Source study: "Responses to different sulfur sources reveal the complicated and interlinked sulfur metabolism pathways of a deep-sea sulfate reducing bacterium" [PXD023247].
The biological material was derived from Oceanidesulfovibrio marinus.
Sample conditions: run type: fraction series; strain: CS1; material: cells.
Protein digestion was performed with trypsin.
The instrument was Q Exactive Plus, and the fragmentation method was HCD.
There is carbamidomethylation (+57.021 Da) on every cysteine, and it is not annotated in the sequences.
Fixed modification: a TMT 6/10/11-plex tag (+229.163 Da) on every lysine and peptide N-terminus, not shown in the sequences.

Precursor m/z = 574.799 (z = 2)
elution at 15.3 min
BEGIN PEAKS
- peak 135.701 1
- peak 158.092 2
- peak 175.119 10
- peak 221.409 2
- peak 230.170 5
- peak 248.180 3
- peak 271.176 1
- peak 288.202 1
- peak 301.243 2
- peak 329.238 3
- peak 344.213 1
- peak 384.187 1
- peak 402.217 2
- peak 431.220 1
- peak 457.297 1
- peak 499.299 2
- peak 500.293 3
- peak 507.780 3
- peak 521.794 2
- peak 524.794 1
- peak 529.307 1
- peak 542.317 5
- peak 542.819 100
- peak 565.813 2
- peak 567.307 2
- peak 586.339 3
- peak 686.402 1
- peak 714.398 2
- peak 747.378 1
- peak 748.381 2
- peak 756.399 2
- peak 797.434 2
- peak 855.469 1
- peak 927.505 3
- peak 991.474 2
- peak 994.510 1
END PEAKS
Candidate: GDFAQPER
Estimated confidence: 90%
Formula: C47[13C]4H78N13[15N]O16; Calculated monoisotopic mass: 1147.5825 Da; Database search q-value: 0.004; Protein match: DUF1214 domain-containing protein (E8L03_07225, A0ABX6NKZ0); Measured neutral mass: 1147.583 Da; Order taken from the database: G1-D2, F3-Q5, P6-E7
Interpreted peaks:
- y1, 175.119
- y6, 747.378
- b2, 402.217
- b5, 748.381
- y1-NH3, 158.092
- y3-NH3, 384.187
- whole tag, 230.170